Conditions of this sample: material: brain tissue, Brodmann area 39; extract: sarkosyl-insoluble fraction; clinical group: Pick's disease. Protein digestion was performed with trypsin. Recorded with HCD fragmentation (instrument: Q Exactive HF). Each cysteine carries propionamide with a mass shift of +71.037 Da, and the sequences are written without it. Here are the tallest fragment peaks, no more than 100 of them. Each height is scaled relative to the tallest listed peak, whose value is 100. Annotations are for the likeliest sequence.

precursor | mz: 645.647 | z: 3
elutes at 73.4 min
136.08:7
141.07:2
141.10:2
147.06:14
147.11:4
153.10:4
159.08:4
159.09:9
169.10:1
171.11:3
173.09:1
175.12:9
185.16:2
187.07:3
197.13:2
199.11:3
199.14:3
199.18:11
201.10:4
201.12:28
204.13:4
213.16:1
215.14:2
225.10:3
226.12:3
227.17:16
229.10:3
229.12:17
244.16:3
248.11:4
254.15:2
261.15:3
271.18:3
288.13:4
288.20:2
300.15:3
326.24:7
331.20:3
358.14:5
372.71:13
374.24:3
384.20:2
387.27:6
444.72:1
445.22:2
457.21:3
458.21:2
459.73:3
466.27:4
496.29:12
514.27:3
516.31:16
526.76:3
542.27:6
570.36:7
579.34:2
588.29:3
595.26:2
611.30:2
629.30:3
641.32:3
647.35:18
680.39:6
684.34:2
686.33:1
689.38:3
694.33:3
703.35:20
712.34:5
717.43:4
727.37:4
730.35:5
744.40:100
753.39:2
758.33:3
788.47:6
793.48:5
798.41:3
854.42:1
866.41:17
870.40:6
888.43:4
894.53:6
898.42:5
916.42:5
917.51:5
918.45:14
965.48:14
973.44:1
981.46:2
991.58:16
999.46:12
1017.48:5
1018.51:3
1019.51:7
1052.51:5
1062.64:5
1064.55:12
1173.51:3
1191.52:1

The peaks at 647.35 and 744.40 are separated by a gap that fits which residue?
Between the peaks lies a gap of 97.05, matching proline (P), for which the residue mass is 97.05.

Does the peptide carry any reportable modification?
No, none to report.

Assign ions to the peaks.
y1 = 175.12, y2 = 288.20, y3 = 387.27, y4 = 516.31, y5 = 647.35, y6 = 744.40, y6++ = 372.71, y7 = 918.45, y7++ = 459.73, b2 = 159.08, b5 = 542.27, b6 = 629.30, b7 = 730.35, b8 = 916.42, b9 = 1017.48, b10 = 1191.52, y2-NH3 = 271.18, y6-NH3 = 727.37, b2-H2O = 141.07, b3-H2O = 288.13, b7-H2O = 712.34, b8-H2O = 898.42, b9-H2O = 999.46, b10-H2O = 1173.51, a5 = 514.27, int. VL-CO = 185.16, int. PM-CO = 201.10, int. VL = 213.16, int. HS = 225.10, int. PM = 229.10, int. PME = 358.14, int. FVH = 384.20, int. PMEV = 457.21, imm. W = 159.09

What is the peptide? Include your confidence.
#1 GTFVHSTWTCPMEVLR (prob. 99%)
Looks chimeric with: DIAPTLTLYVGK/2 at m/z 645.87, with y1 = 147.11, y2 = 204.13, b2 = 229.12, b3 = 300.15, y4 = 466.27, y6 = 680.39, y7 = 793.48, y8 = 894.53, y9 = 991.58